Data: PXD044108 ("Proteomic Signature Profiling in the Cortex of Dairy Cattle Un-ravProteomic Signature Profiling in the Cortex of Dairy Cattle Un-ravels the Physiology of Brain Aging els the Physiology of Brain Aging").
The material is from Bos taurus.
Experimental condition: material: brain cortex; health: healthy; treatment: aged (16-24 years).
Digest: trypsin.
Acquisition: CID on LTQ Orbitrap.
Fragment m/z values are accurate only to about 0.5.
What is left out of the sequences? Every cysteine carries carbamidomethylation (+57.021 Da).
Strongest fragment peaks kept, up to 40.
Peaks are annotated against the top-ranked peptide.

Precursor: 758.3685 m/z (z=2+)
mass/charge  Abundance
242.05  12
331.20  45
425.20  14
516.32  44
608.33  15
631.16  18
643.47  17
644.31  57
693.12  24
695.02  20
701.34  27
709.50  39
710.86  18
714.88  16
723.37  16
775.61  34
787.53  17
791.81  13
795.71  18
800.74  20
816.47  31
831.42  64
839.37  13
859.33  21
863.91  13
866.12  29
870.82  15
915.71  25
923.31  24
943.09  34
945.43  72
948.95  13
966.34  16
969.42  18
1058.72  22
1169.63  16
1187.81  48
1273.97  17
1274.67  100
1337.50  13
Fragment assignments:
y3 +PSK 331.20
y5 +AN 516.32
y8 +AED 831.42
y9 +N 945.43
y10 +I 1058.72
y11 +E 1187.81
y12 +S 1274.67
b2 +LQ 242.05
y11-H2O 1169.63
Candidate peptides: {"LQSEINAEDANPSK": "very high"}
Modifications: none
Theoretical neutral mass: 1514.7213 Da
Precursor mass error: +0.8 ppm
Share of listed intensity explained: 39%
Bond coverage: 7 of 13
Order not shown by the fragments: L1-Q2, A7-D9, A10-N11, P12-K14